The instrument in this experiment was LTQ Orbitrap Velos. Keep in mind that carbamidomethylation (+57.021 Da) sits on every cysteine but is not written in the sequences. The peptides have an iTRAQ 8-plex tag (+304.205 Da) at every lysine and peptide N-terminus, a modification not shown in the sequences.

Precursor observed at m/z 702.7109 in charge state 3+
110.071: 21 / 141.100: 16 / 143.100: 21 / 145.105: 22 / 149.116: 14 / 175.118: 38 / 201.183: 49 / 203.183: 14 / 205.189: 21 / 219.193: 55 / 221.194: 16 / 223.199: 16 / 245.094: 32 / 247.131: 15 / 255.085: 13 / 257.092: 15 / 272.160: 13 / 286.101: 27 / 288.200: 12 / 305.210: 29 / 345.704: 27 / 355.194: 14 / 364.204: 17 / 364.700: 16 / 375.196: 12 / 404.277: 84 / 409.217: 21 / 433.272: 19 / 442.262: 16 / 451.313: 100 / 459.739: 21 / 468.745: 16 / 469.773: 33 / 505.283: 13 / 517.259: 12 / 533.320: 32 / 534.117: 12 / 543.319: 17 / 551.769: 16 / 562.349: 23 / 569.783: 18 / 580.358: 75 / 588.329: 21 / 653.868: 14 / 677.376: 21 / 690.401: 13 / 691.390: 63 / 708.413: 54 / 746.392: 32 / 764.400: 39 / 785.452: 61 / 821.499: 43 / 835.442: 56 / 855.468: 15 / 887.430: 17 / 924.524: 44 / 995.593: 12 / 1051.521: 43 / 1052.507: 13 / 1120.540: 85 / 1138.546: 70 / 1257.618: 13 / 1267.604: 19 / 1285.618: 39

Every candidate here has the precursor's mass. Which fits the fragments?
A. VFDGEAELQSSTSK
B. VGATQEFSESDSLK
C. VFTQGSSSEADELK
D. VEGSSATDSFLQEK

Answer: D, VEGSSATDSFLQEK. Counting the matched b and y ions gives 3 for A, 2 for B, 3 for C and 12 for D.

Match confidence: secure, 99%
Peak assignments: y1 at 451.313, y2 at 580.358, y3 at 708.413, y4 at 821.499, b1 at 404.277, b2 at 533.320, b4 at 677.376, b5 at 764.400, b6 at 835.442, b8 at 1051.521, b9 at 1138.546, b10 at 1285.618, y3-H2O at 690.401, y3-NH3 at 691.390, y3-H2O(2+) at 345.704, b5-H2O at 746.392, b9-H2O at 1120.540, b10-H2O at 1267.604, a3 at 562.349, a10 at 1257.618, whole tag at 305.210, b8 M+1 at 1052.507